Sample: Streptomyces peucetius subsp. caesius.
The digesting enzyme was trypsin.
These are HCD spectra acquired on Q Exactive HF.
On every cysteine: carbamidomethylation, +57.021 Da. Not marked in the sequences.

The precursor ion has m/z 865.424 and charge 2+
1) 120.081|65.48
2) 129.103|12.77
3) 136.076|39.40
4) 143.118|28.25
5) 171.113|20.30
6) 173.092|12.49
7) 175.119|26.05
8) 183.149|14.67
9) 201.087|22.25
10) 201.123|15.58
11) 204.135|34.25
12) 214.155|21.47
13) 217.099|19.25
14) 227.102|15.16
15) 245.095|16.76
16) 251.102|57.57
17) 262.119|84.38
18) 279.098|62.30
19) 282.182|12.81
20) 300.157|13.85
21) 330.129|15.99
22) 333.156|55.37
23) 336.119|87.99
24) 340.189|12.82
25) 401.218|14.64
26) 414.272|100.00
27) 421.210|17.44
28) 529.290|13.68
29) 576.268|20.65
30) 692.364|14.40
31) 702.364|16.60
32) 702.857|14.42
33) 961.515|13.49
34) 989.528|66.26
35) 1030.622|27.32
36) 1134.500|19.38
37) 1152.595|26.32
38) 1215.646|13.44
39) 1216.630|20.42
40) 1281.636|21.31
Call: DYGIEYPSLYDPIGK
Confidence in the match: 99%
Alternatives: none close
Bonds covered: 8 of 14
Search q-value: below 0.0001
Source protein: TlpA family protein disulfide reductase (OGH68_21000, A0ABY6ICW1)
Position in protein: 133-147
Precursor neutral mass: 1728.833 Da
Stretches of unproven order: D1-Y2, P7-L9, Y10-D11, P12-I13, G14-K15
Peak annotations:
mz,ion
204.14,y2
414.27,y4
692.36,y6
989.53,y9
1152.60,y10
1281.64,y11
279.10,b2
336.12,b3
129.10,y1-H2O
251.10,a2
143.12,GI-CO internal
171.11,GI internal
201.12,SL internal
300.16,GIE internal
576.27,PSLYD internal
136.08,immonium Y